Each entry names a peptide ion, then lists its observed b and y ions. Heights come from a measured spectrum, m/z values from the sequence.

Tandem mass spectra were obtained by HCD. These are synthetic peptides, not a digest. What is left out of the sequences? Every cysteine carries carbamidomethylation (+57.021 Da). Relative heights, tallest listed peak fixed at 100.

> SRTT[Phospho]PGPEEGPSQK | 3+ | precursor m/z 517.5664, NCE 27
147.113 6 y1+
389.168 8 b7++
436.211 83 y8++
453.689 9 b8++
459.256 14 y4+
513.249 26 y10++
516.278 57 y5+
518.211 49 b9++
526.202 11 b4+
546.721 4 b10++
623.255 4 b5+
645.320 46 y6+
680.276 100 b6+
774.363 28 y7+
871.416 16 y8+
906.372 13 b8+
928.437 10 y9+

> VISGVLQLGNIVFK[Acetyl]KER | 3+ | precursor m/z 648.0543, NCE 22
213.160 12 b2+
300.192 2 b3+
357.213 2 b4+
456.282 3 b5+
566.827 5 y9++
623.369 3 y10++
687.399 8 y11++
743.941 19 y12++
793.475 3 y13++
821.986 9 y14++
865.502 100 y15++
922.044 4 y16++

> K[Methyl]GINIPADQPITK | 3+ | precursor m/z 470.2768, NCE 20
147.113 1 y1+
248.160 2 y2+
319.205 8 b6++
351.195 1 y6++
354.724 2 b7++
427.266 37 b4+
435.240 100 y8++
458.297 9 y4+
491.782 2 y9++
540.350 64 b5+
586.356 4 y5+
701.383 15 y6+
708.440 3 b7+
772.420 17 y7+
823.467 1 b8+
869.473 35 y8+
951.526 1 b9+

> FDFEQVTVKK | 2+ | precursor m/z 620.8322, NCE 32
147.113 30 y1+
263.103 100 b2+
275.208 42 y2+
374.276 24 y3+
410.171 21 b3+
416.250 6 y7++
475.324 57 y4+
489.785 62 y8++
539.214 10 b4+
547.298 36 y9++
574.392 38 y5+
667.272 9 b5+
702.451 66 y6+
766.341 5 b6+
831.493 79 y7+
978.562 89 y8+
1093.589 54 y9+

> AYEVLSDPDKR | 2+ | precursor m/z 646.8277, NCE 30
175.119 10 y1+
235.108 70 b2+
303.214 64 y2+
364.150 100 b3+
415.722 9 y7++
463.219 44 b4+
465.256 26 y8++
515.294 74 y4+
529.777 38 y9++
576.303 12 b5+
611.309 16 y10++
630.321 10 y5+
717.353 78 y6+
830.437 100 y7+
929.505 48 y8+
1058.548 31 y9+

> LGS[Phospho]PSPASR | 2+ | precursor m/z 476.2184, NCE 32
171.113 13 b2+
175.119 6 y1+
215.624 19 y4++
259.140 1 y5++
262.151 4 y2+
307.666 21 y6++
338.111 35 b3+
430.241 98 y4+
517.273 33 y5+
614.326 100 y6+
781.324 3 y7+
838.345 11 y8+

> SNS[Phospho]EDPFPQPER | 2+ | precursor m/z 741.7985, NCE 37
175.119 34 y1+
202.082 12 b2+
401.214 35 y3+
529.273 4 y4+
626.326 74 y5+
773.394 9 y6+
870.447 100 y7+
985.474 6 y8+

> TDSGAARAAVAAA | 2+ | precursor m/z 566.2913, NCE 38
161.092 94 y2+
217.082 100 b2+
232.129 13 y3+
304.114 9 b3+
330.159 3 b7++
361.135 2 b4+
365.678 12 b8++
401.196 23 b9++
432.173 5 b5+
450.730 9 b10++
503.210 2 b6+
659.311 14 b7+
700.410 15 y8+
730.348 13 b8+
771.447 15 y9+
801.385 76 b9+
828.469 30 y10+
900.453 69 b10+
915.501 78 y11+
971.490 60 b11+
1030.528 9 y12+
1042.528 4 b12+